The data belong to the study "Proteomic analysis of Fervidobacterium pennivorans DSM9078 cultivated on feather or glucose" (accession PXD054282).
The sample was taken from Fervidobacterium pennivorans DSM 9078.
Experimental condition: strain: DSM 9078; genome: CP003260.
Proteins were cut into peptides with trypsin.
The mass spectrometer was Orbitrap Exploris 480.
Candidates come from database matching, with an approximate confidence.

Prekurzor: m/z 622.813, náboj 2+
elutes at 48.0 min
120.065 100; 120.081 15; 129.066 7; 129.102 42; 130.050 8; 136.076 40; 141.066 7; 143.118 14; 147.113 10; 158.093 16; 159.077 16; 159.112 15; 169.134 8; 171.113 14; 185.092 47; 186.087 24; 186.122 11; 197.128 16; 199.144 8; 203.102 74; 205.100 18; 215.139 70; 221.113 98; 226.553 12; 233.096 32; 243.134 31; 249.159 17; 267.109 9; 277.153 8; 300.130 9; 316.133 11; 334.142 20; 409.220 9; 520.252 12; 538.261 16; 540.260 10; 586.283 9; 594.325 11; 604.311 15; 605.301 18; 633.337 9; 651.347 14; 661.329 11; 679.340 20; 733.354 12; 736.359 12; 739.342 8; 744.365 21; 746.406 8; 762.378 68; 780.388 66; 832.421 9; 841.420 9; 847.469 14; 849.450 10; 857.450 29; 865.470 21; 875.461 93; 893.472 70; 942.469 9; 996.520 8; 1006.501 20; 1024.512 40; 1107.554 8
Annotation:
y1	120.07
internal-GT-H2O	141.07
internal-GT	159.08
y2-H2O	203.10
internal-MT-CO	205.10
a2	215.14
y2	221.11
internal-MT	233.10
b2	243.13
internal-EH	267.11
y3-H2O	334.14
internal-HGTI	409.22
b5-H2O	604.31
y6-H2O	605.30
a6	651.35
b6-H2O	661.33
b6	679.34
b7-H2O	762.38
b7	780.39
b8-H2O	875.46
b8	893.47
a9	996.52
b9-H2O	1006.50
b9	1024.51
b10-H2O	1107.55
Shortlist:
  EIIEHGTIMTT | 99%
PTMs: none
Intensity explained: 62%
Cleavages seen: 6 of 10
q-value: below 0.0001
Residues the ladder does not order: E1-I2, I3-G6